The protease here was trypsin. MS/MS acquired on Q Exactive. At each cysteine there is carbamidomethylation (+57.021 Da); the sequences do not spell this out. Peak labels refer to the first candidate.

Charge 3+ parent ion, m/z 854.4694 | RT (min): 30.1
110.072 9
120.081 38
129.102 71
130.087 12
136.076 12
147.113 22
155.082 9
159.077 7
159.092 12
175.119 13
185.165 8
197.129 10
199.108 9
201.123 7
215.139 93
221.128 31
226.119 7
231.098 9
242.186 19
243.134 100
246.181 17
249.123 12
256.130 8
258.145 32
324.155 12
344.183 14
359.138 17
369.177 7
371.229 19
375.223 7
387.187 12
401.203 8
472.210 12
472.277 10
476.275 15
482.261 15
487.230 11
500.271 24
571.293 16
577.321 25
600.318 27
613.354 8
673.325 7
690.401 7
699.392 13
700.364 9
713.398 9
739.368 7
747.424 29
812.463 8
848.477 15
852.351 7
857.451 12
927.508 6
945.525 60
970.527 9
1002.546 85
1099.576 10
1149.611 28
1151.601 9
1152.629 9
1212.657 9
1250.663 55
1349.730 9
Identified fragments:
b2 243.134
a2 215.139
y10 1002.546
y1-H2O 129.102
y9 945.525
y12 1250.663
imm F 120.081
internal-TGV 258.145
internal-TF-CO 221.128
y7 747.424
y11 1149.611
y5 577.321
b5 500.271
y1 147.113
internal-LK 242.186
b7^2 371.229
y2 246.181
internal-PNM(+15.99) 359.138
internal-PNM(+15.99)LV 571.293
y8 848.477
b5-H2O 482.261
y4 476.275
b3 344.183
internal-ETGV 387.187
y1-NH3 130.087
internal-TF 249.123
internal-KPNM(+15.99) 487.230
a5 472.277
b10 1099.576
b11 1212.657
y13 1349.730
internal-PT 199.108
internal-GP 155.082
internal-ET 231.098
b6 613.354
b4 401.203
internal-GPT 256.130
internal-TG 159.077
y3 375.223
internal-VT 201.123
y6 690.401
y9-H2O 927.508
Candidate sequences:
  IETGVLKPNM(+15.99)LVTFGPTGLTTEVK (very strong)
Mods: oxidation on M10 | Chemical formula: C115H193N27O36S | Precursor error: +1.6 ppm | Intensity explained: 82% | Stretches of unproven order: I1-E2, P8-M10